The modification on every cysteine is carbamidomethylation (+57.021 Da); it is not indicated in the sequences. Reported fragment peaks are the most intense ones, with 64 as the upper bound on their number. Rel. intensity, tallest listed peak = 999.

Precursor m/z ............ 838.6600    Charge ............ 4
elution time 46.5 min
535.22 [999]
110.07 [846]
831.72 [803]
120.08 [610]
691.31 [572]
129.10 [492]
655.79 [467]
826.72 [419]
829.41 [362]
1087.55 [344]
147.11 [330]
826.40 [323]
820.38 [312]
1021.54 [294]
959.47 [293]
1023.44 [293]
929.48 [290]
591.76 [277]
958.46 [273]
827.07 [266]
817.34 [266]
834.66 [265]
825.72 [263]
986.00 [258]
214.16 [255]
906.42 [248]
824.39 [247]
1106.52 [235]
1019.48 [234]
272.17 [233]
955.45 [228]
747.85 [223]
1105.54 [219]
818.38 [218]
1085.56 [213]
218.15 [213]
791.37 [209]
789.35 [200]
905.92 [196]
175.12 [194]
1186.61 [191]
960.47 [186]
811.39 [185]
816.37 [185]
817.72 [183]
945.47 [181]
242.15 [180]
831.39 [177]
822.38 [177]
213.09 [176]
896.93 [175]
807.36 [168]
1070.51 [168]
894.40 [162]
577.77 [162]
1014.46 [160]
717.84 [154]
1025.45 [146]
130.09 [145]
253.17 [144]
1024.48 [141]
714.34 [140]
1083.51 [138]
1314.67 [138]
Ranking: {"RHCAYEHDIQALSTQVQQVQDDGQRLQK": "confident, 99%"}
Calculated mass: 3350.6174 Da | Mass error: -1.9 ppm | Share of listed intensity explained: 49% | Cleavages seen: 13 of 27 | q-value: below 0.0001 | Taxon: Mus musculus | Precursor neutral mass: 3350.611 Da | Order taken from the database: R1-E6, H7-D8, T14-Q15, Q20-Q27
Explained peaks: 535.22: b8²⁺, 110.07: H immonium, 691.31: b11²⁺, 129.10: y1-H2O, 655.79: b10²⁺, 1087.55: y9, 147.11: y1, 1021.54: y18²⁺, 929.48: y16²⁺, 591.76: b9²⁺, 817.34: b6, 986.00: y17²⁺, 214.16: int. IQ-CO, 906.42: b15²⁺ M+1, 1019.48: b17²⁺, 955.45: b16²⁺, 747.85: b12²⁺, 1085.56: y19²⁺, 791.37: b13²⁺, 789.35: a6, 905.92: b15²⁺, 1186.61: y10, 242.15: int. IQ, 896.93: b15-H2O²⁺, 1070.51: y9-NH3, 130.09: y1-NH3, 1083.51: b18²⁺, 1314.67: y11

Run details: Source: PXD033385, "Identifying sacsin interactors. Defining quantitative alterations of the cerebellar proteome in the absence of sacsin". Species listed for the study: Homo sapiens and Mus musculus. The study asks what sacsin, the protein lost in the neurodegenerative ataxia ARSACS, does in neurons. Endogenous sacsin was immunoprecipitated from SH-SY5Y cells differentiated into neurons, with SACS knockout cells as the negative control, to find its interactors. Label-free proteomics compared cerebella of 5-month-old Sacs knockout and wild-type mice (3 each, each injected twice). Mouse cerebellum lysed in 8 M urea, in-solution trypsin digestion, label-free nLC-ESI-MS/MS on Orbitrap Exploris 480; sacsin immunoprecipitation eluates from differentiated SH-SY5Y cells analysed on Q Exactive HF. The digestion used trypsin. Fragmentation was carried out by HCD.